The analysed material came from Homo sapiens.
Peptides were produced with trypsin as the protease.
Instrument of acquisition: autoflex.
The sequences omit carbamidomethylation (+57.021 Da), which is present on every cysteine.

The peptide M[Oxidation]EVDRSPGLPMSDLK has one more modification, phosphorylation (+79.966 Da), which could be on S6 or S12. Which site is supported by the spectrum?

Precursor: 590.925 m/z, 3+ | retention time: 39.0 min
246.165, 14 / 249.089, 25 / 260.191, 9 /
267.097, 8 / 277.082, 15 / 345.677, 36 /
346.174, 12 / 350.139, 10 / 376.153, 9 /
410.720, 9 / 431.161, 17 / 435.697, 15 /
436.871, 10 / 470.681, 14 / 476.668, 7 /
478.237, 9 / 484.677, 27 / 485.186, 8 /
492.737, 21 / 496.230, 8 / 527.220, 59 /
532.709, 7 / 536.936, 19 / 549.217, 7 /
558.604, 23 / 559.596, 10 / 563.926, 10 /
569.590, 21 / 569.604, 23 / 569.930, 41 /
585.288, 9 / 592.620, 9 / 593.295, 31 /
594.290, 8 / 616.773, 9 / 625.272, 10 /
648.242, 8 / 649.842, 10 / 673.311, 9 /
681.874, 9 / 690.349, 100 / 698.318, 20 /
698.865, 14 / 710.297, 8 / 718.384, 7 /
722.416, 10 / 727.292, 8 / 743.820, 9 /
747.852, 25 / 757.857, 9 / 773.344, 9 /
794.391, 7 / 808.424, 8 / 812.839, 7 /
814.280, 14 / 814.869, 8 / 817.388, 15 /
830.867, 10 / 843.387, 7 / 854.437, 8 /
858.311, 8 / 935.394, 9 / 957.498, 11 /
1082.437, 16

The modification must be on S6, not on S12, to fit y6++ at 345.677, y5 at 593.295 and y6 at 690.349. The residue carrying it is S6: M[Oxidation]EVDRS[Phospho]PGLPMSDLK.

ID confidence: secure, 99%
Ion assignments: 690.349 y6; 345.677 y6++; 593.295 y5; 484.677 b8++; 747.852 y13++; 249.089 a2; 698.318 y12++; 431.161 internal PMSD; 277.082 b2; 698.865 y13-H3PO4++; 814.280 b6; 957.498 y9; 376.153 b3; 812.839 b14++; 532.709 b9-NH3++